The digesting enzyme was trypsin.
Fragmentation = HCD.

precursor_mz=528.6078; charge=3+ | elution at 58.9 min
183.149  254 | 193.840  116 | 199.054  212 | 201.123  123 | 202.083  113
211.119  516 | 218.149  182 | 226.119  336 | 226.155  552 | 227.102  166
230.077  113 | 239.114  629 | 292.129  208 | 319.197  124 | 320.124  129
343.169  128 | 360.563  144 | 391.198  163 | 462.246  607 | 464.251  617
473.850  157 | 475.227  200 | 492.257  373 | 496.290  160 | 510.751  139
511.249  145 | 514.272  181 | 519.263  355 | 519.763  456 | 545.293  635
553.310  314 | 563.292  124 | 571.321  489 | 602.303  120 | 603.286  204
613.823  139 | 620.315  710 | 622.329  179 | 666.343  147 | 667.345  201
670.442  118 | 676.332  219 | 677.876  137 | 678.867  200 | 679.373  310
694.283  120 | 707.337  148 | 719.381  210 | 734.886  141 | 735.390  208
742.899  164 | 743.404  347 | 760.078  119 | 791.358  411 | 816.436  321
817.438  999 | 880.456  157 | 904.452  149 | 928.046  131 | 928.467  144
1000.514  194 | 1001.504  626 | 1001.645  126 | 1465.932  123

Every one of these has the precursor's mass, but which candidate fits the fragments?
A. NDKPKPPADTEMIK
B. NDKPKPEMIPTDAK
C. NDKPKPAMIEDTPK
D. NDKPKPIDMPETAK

Answer: D
How many b and y ions match? 6 for A, 7 for B, 7 for C and 11 for D.

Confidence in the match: 99%
Peak labels: {"218.149": "y2 +AK", "319.197": "y3 +T", "545.293": "y5 +PE", "676.332": "y6 +M", "791.358": "y7 +D", "904.452": "y8 +I", "1001.504": "y9 +P", "613.823": "y11(2+) +PK", "677.876": "y12(2+) +K", "735.390": "y13(2+) +D", "230.077": "b2 +ND", "201.123": "y2-NH3", "202.083": "a2"}